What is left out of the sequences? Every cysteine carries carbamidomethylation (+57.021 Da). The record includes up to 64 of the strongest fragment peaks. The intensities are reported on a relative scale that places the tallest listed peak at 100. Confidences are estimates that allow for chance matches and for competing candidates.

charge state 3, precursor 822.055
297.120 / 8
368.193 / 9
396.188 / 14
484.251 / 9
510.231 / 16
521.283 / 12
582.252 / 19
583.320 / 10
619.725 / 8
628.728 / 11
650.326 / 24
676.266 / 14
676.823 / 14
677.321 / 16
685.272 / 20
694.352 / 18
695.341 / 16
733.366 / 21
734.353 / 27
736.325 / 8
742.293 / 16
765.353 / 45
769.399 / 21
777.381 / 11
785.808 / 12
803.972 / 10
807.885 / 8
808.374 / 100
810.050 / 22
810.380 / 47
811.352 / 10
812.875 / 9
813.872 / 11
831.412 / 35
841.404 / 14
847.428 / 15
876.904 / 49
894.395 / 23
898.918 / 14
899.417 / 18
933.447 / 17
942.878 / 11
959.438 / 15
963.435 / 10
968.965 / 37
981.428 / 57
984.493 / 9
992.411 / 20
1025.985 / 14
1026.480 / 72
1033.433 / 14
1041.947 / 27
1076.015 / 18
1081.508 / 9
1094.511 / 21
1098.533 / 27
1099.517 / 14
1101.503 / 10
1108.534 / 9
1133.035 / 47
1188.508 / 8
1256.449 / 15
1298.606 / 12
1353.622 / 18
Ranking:
1) QANVDAIHPGYGFLSEN[+0.9840]EQFAR (99%)
Mods: deamidation on N17
Elemental formula: C109H158N30O36
Theoretical neutral mass: 2463.1455 Da
Share of listed intensity explained: 61%
Bonds covered: 14 of 21
Source protein: Pyruvate carboxylase (pycA, A0A0H3JRU9)
Stretches of unproven order: Q1-A2, P9-Y11, G12-F13, Q19-R22
Peak annotations:
* 521.283 = y4
* 650.326 = y5
* 765.353 = y6
* 894.395 = y7
* 981.428 = y8
* 1094.511 = y9
* 1298.606 = y11
* 808.374 = y14++
* 876.904 = y15++
* 933.447 = y16++
* 968.965 = y17++
* 1026.480 = y18++
* 1076.015 = y19++
* 1133.035 = y20++
* 297.120 = b3-NH3
* 396.188 = b4-NH3
* 510.231 = b5-H2O
* 582.252 = b6-NH3
* 694.352 = b7-H2O
* 695.341 = b7-NH3
* 831.412 = b8-H2O
* 1353.622 = b13-NH3
* 676.823 = b13-H2O++
* 677.321 = b13-NH3++
* 733.366 = b14-H2O++
* 777.381 = b15-NH3++
* 841.404 = b16-H2O++
* 898.918 = b17-H2O++
* 899.417 = b17-NH3++
* 1101.503 = b20-NH3++

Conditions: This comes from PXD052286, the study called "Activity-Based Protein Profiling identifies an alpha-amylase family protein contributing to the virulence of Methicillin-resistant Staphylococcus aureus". The sample was prepared from Staphylococcus aureus. Experimental condition: strain: USA300 JE2; material: cells; medium: tryptic soy agar with 100 mM MgCl2; time: 24 h growth; extract: streptavidin enrichment of probe-labelled proteins. Protease: trypsin. Fragmentation by CID; spectra measured on LTQ Orbitrap.